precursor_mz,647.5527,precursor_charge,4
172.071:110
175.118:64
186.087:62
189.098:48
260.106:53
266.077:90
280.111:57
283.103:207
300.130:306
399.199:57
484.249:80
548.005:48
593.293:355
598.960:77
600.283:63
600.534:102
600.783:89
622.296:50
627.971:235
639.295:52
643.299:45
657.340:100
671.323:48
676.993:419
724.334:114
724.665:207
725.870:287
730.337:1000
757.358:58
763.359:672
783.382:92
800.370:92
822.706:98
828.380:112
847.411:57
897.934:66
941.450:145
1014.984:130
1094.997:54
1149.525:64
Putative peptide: NGQVC[Carbamidomethyl]FSTQDHKPC[Carbamidomethyl]NPREKER, 99%
Molecular formula: C105H167N37O36S2; Calculated monoisotopic mass: 2586.1816 Da; Intensity explained: 77%; Bonds covered: 12 of 20; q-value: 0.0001; Protein: Protein phosphatase 1B (PPM1B, O75688); Protein's organism: Homo sapiens; Order not shown by the fragments: N1-G2, P13-E20
Labelled peaks:
172.071:110 = b_2
175.118:64 = y_1
186.087:62 = int(GQ)
189.098:48 = ?
260.106:53 = int(VC[Carbamidomethyl])
266.077:90 = ?
280.111:57 = ?
283.103:207 = b_3-NH3
300.130:306 = b_3
399.199:57 = b_4
484.249:80 = y_11 3+
548.005:48 = ?
593.293:355 = y_9 2+
598.960:77 = y_14 3+
600.283:63 = ?
600.534:102 = ?
600.783:89 = ?
622.296:50 = ?
627.971:235 = y_15 3+
639.295:52 = ?
643.299:45 = precursor-NH3 4+
657.340:100 = y_10 2+
671.323:48 = ?
676.993:419 = y_16 3+
724.334:114 = ?
724.665:207 = ?
725.870:287 = y_11 2+
730.337:1000 = y_17 3+
757.358:58 = ?
763.359:672 = y_18 3+
783.382:92 = y_12 2+
800.370:92 = ?
822.706:98 = ?
828.380:112 = ?
847.411:57 = y_13 2+
897.934:66 = y_14 2+
941.450:145 = y_15 2+
1014.984:130 = y_16 2+
1094.997:54 = y_17 2+
1149.525:64 = ?

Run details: The sample comes from Homo sapiens. The sample: strain: HAP1; material: cells; genotype: ADO knockout, transfected with JUNB-FLAG plasmid; health: chronic myelogenous leukemia derived cell line; treatment: non-targeting control siRNA; dose: 25 nM siRNA; medium: IMDM; extract: JUNB-FLAG immunoprecipitation (Flag-Trap), Arg-C digest. Spectra from Orbitrap Eclipse, fragmentation method HCD.